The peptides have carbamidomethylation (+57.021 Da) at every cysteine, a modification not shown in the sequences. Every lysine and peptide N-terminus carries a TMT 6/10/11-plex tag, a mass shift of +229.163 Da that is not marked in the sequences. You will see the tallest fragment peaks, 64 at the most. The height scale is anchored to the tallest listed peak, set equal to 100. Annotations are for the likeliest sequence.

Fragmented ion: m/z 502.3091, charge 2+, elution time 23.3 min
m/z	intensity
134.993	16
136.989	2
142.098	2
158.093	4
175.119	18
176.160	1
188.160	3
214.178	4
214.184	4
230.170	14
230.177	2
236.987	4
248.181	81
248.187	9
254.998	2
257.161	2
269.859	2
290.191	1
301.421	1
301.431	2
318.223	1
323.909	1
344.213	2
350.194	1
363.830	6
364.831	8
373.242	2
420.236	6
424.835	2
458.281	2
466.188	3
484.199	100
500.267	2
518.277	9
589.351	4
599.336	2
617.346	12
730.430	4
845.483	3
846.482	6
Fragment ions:
175.119: y1
344.213: b1
518.277: b3
617.346: b4
730.430: b5
158.093: y1-NH3
257.161: y2-NH3
500.267: b3-H2O
599.336: b4-H2O
589.351: a4
230.170: whole tag
Best hit: NSSVIVR - 0.99
PTMs: only the fixed ones; Monoisotopic mass: 1002.6025 Da; Error: +1.2 ppm; Explained intensity: 20%; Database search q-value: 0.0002; Protein: E3 ubiquitin-protein ligase RBBP6 (Rbbp6, P97868); Species: Mus musculus; Residues whose order the peaks leave open: none

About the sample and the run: Source organism: Mus musculus. Proteins were cut into peptides with trypsin. Instrument and fragmentation method: Q Exactive HF, HCD.